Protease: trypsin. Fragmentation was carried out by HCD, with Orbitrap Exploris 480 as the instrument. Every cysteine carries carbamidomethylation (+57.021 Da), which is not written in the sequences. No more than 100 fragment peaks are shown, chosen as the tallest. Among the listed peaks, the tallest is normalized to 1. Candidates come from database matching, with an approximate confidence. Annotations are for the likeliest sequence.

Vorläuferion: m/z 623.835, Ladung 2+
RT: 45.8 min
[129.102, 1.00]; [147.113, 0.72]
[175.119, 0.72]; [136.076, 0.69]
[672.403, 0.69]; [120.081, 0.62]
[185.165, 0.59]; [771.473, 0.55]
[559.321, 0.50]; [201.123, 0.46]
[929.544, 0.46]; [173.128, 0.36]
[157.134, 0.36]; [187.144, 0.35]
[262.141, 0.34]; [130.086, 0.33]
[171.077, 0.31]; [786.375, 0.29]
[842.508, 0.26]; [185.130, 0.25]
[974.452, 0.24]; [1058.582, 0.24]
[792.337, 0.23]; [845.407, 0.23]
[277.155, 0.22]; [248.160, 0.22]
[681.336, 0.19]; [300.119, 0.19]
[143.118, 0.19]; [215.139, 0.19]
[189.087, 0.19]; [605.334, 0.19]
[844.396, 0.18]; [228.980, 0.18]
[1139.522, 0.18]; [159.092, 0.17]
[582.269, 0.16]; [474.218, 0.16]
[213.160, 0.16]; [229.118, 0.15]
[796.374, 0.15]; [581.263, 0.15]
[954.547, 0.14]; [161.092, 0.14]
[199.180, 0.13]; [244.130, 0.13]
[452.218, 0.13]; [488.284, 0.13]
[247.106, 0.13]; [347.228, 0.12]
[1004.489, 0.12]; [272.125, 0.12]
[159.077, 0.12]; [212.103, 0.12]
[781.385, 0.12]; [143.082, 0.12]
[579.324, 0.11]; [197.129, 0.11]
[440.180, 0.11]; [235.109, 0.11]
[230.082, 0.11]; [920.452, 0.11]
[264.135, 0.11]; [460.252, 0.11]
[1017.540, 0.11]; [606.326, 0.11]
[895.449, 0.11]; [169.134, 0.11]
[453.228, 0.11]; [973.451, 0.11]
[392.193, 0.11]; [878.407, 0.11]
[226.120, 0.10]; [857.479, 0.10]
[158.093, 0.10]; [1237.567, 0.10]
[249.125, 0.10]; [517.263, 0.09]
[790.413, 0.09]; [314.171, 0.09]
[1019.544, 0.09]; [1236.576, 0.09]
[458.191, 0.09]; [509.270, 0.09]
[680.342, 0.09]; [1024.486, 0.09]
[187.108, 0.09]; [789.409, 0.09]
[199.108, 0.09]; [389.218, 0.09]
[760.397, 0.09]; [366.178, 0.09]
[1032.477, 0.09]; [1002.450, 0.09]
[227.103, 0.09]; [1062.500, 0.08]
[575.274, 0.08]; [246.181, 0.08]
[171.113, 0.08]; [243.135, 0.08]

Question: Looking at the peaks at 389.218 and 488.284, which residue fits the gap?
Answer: The gap equals 99.066 and corresponds to valine (V), which has a residue mass of 99.068.

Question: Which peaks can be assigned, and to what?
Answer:
y1 +R: 175.119
y3 +VN(+0.98): 389.218
y4 +V: 488.284
y5 +A: 559.321
y6 +I: 672.403
y7 +V: 771.473
y8 +A: 842.508
y9 +S: 929.544
y10 +E: 1058.582
b2 +ST: 189.087
b6: 575.274
y1-NH3: 158.093
b2-H2O: 171.077
b3-H2O: 300.119
b5-H2O: 458.191
a2: 161.092
int(VVN(+0.98)): 314.171

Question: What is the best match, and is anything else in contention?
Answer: STESAVIAVVN(+0.98)R (0.98)

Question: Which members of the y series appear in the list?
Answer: y1, y3, y4, y5, y6, y7, y8, y9 and y10.

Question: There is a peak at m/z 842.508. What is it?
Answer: The signal at m/z 842.508 corresponds to y8, namely the last 8 residues (AVIAVVNR), charge 1+.

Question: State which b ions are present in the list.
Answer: b2 and b6.